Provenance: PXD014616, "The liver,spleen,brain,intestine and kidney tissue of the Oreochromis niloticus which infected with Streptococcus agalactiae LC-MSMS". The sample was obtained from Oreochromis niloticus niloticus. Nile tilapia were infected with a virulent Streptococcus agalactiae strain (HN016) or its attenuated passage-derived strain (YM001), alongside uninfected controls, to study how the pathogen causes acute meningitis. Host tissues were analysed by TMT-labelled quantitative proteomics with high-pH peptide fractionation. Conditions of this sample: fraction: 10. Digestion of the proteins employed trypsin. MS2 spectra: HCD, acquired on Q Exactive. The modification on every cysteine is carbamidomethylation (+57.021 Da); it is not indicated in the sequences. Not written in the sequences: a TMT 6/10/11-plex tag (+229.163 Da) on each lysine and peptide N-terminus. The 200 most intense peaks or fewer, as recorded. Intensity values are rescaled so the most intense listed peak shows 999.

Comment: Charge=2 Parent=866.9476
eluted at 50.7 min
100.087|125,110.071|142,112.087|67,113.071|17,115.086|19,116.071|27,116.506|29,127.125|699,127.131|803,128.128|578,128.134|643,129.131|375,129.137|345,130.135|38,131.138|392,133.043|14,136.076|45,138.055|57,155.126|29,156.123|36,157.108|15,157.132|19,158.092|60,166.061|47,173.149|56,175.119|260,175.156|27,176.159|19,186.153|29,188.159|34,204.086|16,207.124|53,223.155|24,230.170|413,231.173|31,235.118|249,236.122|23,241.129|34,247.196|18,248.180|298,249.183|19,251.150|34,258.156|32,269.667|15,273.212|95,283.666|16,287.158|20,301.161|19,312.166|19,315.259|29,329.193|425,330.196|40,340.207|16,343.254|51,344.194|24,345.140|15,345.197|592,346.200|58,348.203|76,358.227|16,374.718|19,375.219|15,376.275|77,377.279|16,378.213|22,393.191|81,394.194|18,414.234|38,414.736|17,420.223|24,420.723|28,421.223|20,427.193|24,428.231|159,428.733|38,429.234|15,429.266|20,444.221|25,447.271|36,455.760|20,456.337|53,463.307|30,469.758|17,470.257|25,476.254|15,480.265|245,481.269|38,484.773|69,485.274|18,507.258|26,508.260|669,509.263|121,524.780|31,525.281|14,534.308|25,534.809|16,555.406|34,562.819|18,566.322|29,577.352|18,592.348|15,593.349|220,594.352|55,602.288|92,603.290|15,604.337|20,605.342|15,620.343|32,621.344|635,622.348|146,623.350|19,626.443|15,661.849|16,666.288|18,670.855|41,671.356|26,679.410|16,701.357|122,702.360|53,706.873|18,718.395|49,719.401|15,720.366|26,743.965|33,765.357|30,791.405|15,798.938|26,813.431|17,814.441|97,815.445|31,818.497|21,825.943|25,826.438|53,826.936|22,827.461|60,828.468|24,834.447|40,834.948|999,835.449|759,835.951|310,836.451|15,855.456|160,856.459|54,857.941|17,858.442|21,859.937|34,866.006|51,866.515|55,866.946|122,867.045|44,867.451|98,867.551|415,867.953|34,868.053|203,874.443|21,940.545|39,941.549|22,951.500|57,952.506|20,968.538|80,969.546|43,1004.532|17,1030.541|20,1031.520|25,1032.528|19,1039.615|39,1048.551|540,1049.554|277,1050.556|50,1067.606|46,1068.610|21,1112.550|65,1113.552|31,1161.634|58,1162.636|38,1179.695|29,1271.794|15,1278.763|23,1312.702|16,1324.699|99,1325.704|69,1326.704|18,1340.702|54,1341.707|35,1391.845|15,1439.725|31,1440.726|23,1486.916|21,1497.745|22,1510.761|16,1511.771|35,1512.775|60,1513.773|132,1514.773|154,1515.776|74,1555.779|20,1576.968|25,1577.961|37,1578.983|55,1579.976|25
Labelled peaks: immonium H = 110.071, immonium R-NH3 = 112.087, tag reporter = 127.125, tag reporter = 127.131, tag reporter = 128.128, tag reporter = 128.134, tag reporter = 129.131, tag reporter = 129.137, tag reporter = 130.135, tag reporter = 131.138, immonium Y = 136.076, y1-H2O = 157.108, y1-NH3 = 158.092, y1 = 175.119, intact tag = 230.170, intact tag isotope = 231.173, y2-CH4SO = 258.156, y3-CH4SO = 329.193, y3-CH4SO isotope = 330.196, internal-GTDA = 345.140, b1 = 345.197, b1 isotope = 346.200, internal-LPH = 348.203, y3 = 393.191, y3 isotope = 394.194, y4-CH4SO = 444.221, internal-PHIV = 447.271, a2 = 480.265, a2 isotope = 481.269, b6++ = 484.773, b6++ isotope = 485.274, b2 = 508.260, b2 isotope = 509.263, b7++ = 534.308, b7++ isotope = 534.809, b8++ = 562.819, a3 = 593.349, a3 isotope = 594.352, y6-CH4SO = 602.288, y6-CH4SO isotope = 603.290, b9-H2O++ = 604.337, internal-PHIVGT = 605.342, b3 = 621.344, b3 isotope = 622.348, b3 2nd isotope = 623.350, b10-H2O++ = 661.849, y6 = 666.288, b10++ = 670.855, b10++ isotope = 671.356, y7-CH4SO = 701.357, y7-CH4SO isotope = 702.360, b4 = 718.395, b4 isotope = 719.401, y7 = 765.357, y8-CH4SO = 814.441, y8-CH4SO isotope = 815.445, a5 = 827.461, a5 isotope = 828.468, parent-CH4SO++ = 834.948, parent-CH4SO++ isotope = 835.449, parent-CH4SO++ 2nd isotope = 835.951, parent-CH4SO++ 3rd isotope = 836.451, b5 = 855.456, b5 isotope = 856.459, parent-H2O++ = 857.941, parent-H2O++ isotope = 858.442, parent++ = 866.946, parent++ isotope = 867.451, parent++ 2nd isotope = 867.953, a6 = 940.545, a6 isotope = 941.549, y9-CH4SO = 951.500, y9-CH4SO isotope = 952.506, b6 = 968.538, b6 isotope = 969.546, a7 = 1039.615, y10-CH4SO = 1048.551, y10-CH4SO isotope = 1049.554, y10-CH4SO 2nd isotope = 1050.556, b7 = 1067.606, b7 isotope = 1068.610, y10 = 1112.550, y10 isotope = 1113.552, y11-CH4SO = 1161.634, y11-CH4SO isotope = 1162.636, a10 = 1312.702, y12-CH4SO = 1324.699, y12-CH4SO isotope = 1325.704, y12-CH4SO 2nd isotope = 1326.704, b10 = 1340.702, b10 isotope = 1341.707
Proposed peptides:
1. DYLPHIVGTDAM(+15.99)R - 99%
Theoretical neutral mass: 1731.8817 Da | Precursor error: -0.6 ppm | Matched intensity: 75% | Bond coverage: 10 of 12 | Protein: Myeloid-specific peroxidase (mpx, I3J6I9) | Residues: 450-462 | Observed mass: 1731.881 Da | Order not shown by the fragments: T9-D10, A11-M12